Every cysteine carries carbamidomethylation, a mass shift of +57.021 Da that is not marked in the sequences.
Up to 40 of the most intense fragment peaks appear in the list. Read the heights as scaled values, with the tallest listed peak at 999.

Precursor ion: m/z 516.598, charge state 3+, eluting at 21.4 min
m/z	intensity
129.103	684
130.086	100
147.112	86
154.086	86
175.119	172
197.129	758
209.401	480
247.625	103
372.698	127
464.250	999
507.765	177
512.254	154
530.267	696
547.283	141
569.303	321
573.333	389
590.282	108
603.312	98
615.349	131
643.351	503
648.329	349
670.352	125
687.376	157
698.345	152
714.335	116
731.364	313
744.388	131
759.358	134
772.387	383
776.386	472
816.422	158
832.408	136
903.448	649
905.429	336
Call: RGQSTLEQTDREK [high]
Modifications: none
Theoretical neutral mass: 1546.7699 Da
Bond coverage: 6 of 12
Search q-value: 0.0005
Protein match: D-alanine--D-alanine ligase (ddl, A0A9R0U743)
Position in protein: 166-178
Species: Amycolatopsis mediterranei
Observed mass: 1546.772 Da
Fragment ions: 129.103 -> y1-18, 130.086 -> y1-17, 147.112 -> y1, 512.254 -> b5-18, 530.267 -> b5, 547.283 -> y4, 643.351 -> b6, 648.329 -> y5, 759.358 -> y6-17, 772.387 -> b7, 776.386 -> y6, 905.429 -> y7
Probable co-eluting peptide: KSENPSITR, charge 2, m/z 516.28; its peaks: 175.119 -> y1, 573.333 -> y5, 687.376 -> y6, 816.422 -> y7, 903.448 -> y8

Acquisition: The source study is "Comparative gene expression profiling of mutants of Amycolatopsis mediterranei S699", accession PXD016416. Organism: Amycolatopsis mediterranei S699. Experimental condition: material: cells. Digestion protease: trypsin. The data come from Q Exactive.